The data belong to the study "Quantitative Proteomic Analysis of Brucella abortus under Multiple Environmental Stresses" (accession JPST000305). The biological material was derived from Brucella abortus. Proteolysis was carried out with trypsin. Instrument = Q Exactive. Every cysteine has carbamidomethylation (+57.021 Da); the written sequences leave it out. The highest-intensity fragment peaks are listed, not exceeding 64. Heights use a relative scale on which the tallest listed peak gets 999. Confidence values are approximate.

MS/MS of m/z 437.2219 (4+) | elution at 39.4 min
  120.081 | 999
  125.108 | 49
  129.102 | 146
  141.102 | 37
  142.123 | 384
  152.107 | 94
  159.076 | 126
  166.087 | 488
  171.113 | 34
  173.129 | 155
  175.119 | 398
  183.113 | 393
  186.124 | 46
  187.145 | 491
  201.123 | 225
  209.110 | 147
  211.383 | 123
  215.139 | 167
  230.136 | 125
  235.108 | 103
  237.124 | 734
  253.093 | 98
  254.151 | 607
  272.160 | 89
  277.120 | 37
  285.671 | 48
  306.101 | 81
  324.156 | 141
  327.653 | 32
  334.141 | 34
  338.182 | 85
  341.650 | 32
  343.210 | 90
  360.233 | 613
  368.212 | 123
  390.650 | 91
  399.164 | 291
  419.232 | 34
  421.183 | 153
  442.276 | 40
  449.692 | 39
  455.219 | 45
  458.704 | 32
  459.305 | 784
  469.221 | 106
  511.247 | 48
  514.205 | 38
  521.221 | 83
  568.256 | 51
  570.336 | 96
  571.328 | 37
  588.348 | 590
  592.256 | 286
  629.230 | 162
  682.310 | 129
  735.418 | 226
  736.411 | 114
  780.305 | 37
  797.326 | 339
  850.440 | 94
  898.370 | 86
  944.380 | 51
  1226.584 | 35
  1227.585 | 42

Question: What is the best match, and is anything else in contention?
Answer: ITPAHDFNDFEVGKR
Match probability: 99%
Other candidates: nothing close

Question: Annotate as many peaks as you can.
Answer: F immonium = 120.081; y1 = 175.119; int GK = 186.124; a2 = 187.145; b2 = 215.139; int HD = 253.093; int FE = 277.120; y5-H2O(2+) = 285.671; y3-NH3 = 343.210; y3 = 360.233; y6(2+) = 368.212; int PAHD = 421.183; y4-NH3 = 442.276; y11(3+) = 455.219; y4 = 459.305; y13(3+) = 511.247; int HDFN = 514.205; int PAHDF = 568.256; y5-H2O = 570.336; y5 = 588.348; y6 = 735.418; y7 = 850.440; y10 = 1226.584; y10 iso1 = 1227.585

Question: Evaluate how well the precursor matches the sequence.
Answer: Error +3.0 ppm vs. calculated m/z 437.2206.